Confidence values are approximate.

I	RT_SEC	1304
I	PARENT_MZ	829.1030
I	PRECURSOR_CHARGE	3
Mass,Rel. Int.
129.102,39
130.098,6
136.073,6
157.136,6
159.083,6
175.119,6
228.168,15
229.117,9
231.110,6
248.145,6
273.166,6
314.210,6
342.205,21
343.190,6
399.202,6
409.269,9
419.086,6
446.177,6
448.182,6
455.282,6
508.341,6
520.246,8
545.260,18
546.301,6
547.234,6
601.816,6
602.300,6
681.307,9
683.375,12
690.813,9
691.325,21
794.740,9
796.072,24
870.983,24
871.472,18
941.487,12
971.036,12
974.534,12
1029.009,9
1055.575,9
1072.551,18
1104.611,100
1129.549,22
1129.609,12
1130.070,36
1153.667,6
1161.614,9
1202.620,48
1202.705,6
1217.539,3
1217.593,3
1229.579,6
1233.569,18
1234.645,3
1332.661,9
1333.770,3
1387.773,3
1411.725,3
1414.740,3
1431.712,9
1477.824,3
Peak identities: y1 +R 175.119, y10 1233.569, y11 +V 1332.661, y12 +V 1431.712, y15^2 +PVL 870.983, y17^2 +TV 971.036, y20^2 +DSD 1129.549, b2 +VK 228.168, b5 +DSD 545.260, b9 941.487, b11 +LV 1153.667
Top candidate: VKDSDTVPVLVVGNKC[Carbamidomethyl]DLEIER
Certainty: 0.90
Mods: carbamidomethylation on C16; Molecular formula: C106H181N29O37S; Error: -0.9 ppm; Explained intensity: 20%; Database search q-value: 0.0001; Residues whose order the peaks leave open: V1-K2, D3-D5, T6-V7, P8-V9, G13-E21

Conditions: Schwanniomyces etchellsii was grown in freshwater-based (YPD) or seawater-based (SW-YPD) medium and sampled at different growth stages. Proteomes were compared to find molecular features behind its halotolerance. The sample: organism: Schwanniomyces etchellsii; strain: CECT 11406; material: yeast cells. The enzyme used for digestion was trypsin. These spectra were measured on TripleTOF 6600+.